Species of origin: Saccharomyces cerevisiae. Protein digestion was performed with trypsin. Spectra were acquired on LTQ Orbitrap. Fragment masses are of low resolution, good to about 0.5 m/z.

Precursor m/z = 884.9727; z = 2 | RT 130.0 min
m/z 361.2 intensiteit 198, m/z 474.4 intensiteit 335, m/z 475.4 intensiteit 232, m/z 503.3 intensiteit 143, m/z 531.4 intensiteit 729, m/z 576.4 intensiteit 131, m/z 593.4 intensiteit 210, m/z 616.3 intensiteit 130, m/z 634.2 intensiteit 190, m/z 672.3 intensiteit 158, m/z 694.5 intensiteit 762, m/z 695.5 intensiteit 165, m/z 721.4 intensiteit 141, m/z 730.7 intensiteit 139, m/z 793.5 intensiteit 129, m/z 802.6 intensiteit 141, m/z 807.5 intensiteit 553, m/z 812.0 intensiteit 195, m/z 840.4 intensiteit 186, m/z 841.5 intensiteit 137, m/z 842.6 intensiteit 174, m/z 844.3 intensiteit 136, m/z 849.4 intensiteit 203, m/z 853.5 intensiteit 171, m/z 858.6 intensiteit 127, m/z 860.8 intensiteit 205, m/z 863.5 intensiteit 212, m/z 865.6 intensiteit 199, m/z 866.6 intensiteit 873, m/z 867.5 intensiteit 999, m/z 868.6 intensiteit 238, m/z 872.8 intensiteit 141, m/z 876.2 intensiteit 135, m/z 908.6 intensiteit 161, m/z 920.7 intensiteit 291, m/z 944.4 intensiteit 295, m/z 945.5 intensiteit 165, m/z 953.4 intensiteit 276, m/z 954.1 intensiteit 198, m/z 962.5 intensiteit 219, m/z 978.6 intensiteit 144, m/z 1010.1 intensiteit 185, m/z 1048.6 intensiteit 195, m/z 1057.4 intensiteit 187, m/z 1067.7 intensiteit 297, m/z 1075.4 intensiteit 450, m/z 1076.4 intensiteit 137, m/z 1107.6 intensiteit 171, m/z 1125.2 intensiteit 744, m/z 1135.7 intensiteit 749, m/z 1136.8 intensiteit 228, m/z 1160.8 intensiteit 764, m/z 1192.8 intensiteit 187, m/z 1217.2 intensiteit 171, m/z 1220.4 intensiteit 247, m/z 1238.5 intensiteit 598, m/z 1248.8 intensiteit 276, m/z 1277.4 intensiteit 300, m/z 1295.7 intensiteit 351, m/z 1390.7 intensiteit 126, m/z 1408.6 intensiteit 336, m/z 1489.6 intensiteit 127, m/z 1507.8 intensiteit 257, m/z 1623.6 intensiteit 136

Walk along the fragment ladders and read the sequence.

Converting the precursor at m/z 884.9727 (2+) to neutral mass gives 1767.931 Da.

y fragments, read from the C-terminus, starting with one water and one proton (19.018):
y? 361.2: +342.2 = a gap (could be R + W, in either order)
y? 474.4: +113.2 = L/I
y? 531.4: +57.0 = G
y? 694.5: +163.1 = Y
y? 807.5: +113.0 = L/I
y? 920.7: +113.2 = L/I
y? 1048.6: +127.9 = K/Q
y? 1135.7: +87.1 = S
y? 1248.8: +113.1 = L/I
What is left from the last y ion to MH+: 520.1 = a gap of unknown composition

b series, N-terminal residue first, counted from a proton (1.007):
b? 634.2: +633.2 = a gap of unknown composition
b? 721.4: +87.2 = S
b? 849.4: +128.0 = K/Q
b? 962.5: +113.1 = L/I
b? 1075.4: +112.9 = L/I
b? 1238.5: +163.1 = Y
b? 1295.7: +57.2 = G
b? 1408.6: +112.9 = L/I
b? 1507.8: +99.2 = V
Whole peptide (MH+, less water) minus the last b ion: 243.1 = a gap (could be D + K/Q, or E + N, or G + W, or R + S, in either order)

So far the sequence reads (520.1 Da)LS(K/Q)LLYGLV(243.1 Da), with masses in place of the unread parts. I and L are not distinguished.

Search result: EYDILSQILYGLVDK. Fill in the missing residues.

520.1: EYDI, 520.217 by calculation
243.1: DK, 243.122 by calculation
Whole peptide: calculated 1767.929 Da, measured 1767.931.

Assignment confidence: near certain, 99%
Labelled peaks: y3+ (361.2), y4+ (474.4), y5+ (531.4), y6+ (694.5), y7+ (807.5), y8+ (920.7), y9+ (1048.6), y10+ (1135.7), y11+ (1248.8), b5+ (634.2), b6+ (721.4), b7+ (849.4), b8+ (962.5), b9+ (1075.4), b10+ (1238.5), b11+ (1295.7), b12+ (1408.6), b13+ (1507.8), b4-H2O+ (503.3), b5-H2O+ (616.3), b8-H2O+ (944.4), b12-H2O+ (1390.7), precursor-H2O++ (876.2), y6+ M+1 (695.5), b9+ M+1 (1076.4), y10+ M+1 (1136.8)